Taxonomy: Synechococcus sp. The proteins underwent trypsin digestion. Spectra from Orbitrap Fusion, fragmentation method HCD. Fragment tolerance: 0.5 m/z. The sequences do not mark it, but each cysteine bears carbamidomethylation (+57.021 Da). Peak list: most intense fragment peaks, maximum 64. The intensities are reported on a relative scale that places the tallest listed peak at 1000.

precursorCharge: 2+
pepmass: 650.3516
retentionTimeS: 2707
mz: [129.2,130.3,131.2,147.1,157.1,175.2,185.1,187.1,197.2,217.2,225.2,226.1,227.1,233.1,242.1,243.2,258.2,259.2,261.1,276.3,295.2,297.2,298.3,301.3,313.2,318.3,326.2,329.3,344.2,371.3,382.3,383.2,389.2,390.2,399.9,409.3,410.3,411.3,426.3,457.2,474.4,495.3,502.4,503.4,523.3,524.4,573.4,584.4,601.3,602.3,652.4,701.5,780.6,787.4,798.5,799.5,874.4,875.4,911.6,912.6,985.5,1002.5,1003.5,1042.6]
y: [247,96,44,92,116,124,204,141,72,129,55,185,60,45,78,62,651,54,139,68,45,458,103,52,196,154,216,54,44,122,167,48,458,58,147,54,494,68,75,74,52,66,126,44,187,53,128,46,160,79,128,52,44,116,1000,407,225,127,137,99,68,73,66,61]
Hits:
  AGEMLPQAILEK (0.60)
  AGEMLPQALLEK (0.40)
Fragment assignments, assuming the first:
129.2	b2 or y1-H2O
147.1	y1
258.2	b3
276.3	y2
371.3	y3-H2O or b4-H2O
389.2	b4
390.2	b4 isotope
399.9	y7 2+
474.4	a5
502.4	y4 or b5
573.4	y5
701.5	y6
798.5	y7
799.5	y7 isotope
911.6	y8
912.6	y8 isotope
1042.6	y9